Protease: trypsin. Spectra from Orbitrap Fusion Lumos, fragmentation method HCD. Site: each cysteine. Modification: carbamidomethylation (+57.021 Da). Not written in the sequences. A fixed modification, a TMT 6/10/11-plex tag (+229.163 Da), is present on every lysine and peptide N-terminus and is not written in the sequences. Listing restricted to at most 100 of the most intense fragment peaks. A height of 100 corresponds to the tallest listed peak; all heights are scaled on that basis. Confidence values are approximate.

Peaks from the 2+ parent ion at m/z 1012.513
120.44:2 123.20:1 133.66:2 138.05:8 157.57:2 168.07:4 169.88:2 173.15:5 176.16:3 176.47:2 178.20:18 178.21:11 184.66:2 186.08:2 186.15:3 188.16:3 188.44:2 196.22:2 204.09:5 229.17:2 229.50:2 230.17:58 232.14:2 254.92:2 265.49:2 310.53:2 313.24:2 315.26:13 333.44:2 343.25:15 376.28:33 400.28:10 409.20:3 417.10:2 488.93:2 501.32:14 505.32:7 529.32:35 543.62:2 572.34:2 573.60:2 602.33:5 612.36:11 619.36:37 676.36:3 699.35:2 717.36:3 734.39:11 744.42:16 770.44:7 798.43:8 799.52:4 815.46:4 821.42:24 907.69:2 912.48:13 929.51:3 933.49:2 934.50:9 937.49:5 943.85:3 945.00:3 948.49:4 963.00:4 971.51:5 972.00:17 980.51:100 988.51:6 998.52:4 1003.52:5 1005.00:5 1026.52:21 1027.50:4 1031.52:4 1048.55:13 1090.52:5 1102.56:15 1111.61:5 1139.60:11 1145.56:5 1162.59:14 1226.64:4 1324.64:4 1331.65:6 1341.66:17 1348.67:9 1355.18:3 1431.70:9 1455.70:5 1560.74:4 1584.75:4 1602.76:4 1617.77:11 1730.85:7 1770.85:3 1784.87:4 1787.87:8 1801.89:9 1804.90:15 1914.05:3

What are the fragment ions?
980.51 (parent-CH4SO++) | 230.17 (tag ion) | 619.36 (y3) | 529.32 (b3) | 376.28 (y1) | 821.42 (y5) | 1026.52 (b7-CH4SO) | 1341.66 (b10-CH4SO) | 343.25 (b1) | 501.32 (a3) | 1162.59 (y8) | 315.26 (a1) | 1048.55 (y7) | 912.48 (b6-CH4SO) | 1139.60 (b8-CH4SO) | 1617.77 (y12-CH4SO) | 734.39 (y4) | 612.36 (b4-CH4SO) | 400.28 (b2) | 934.50 (y6) | 1431.70 (y10-CH4SO) | 1348.67 (y9) | 798.43 (b5-CH4SO) | 505.32 (y2) | 1331.65 (y9-NH3) | 1145.56 (y8-NH3) | 1090.52 (b7) | 1455.70 (b11-CH4SO) | 602.33 (y3-NH3) | 1003.52 (parent-H2O++) | 1226.64 (b9-CH4SO) | 1560.74 (y11-CH4SO) | 1584.75 (b12-CH4SO) | 1031.52 (y7-NH3) | 717.36 (y4-NH3) | 676.36 (b4)

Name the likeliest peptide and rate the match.
LGEM(ox)WNNLSDNEK
Probability correct: 99%